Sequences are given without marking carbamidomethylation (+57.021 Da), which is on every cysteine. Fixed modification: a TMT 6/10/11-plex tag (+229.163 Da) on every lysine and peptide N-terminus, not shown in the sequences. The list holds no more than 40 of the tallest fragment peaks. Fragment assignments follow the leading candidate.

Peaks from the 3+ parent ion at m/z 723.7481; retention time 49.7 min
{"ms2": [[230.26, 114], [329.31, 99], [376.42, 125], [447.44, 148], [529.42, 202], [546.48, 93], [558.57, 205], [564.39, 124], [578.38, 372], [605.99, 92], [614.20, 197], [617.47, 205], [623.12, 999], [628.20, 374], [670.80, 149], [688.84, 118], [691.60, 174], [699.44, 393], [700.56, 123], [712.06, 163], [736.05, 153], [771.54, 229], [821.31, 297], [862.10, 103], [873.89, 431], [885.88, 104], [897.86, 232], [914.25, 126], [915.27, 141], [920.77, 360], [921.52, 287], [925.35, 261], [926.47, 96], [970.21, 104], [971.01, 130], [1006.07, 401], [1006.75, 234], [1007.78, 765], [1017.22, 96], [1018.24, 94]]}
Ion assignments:
376.42 → y1
447.44 → y2
546.48 → y3
617.47 → y4
558.57 → y8^2+
623.12 → y9^2+
736.05 → y11^2+
771.54 → y12^2+
821.31 → y13^2+
885.88 → y14^2+
920.77 → y15^2+
329.31 → b1
628.20 → b4
699.44 → b5
925.35 → b7
605.99 → b9^2+
670.80 → b10^2+
862.10 → b14^2+
897.86 → b15^2+
529.42 → b3 or y3-NH3
700.56 → b5 iso1
926.47 → b7 iso1
What it could be:
* VAEVAPEERENVAVAK (prob. 99%)
Modified residues: only the fixed ones
Error: +0.8 ppm
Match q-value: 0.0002
Taxon: Homo sapiens
Order not shown by the fragments: P6-E7, N11-V12

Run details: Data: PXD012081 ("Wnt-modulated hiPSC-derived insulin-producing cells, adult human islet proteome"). Taxonomy: Homo sapiens. Conditions of this sample: run type: fraction series; material: hiPSC-derived pancreatic endocrine cells and adult pancreatic islets (mixed in TMT pool); extract: basic pH reversed-phase peptide fraction. Digestion of the proteins employed trypsin. Data were collected with CID fragmentation on Orbitrap Fusion. Fragment masses are of low resolution, good to about 0.5 m/z.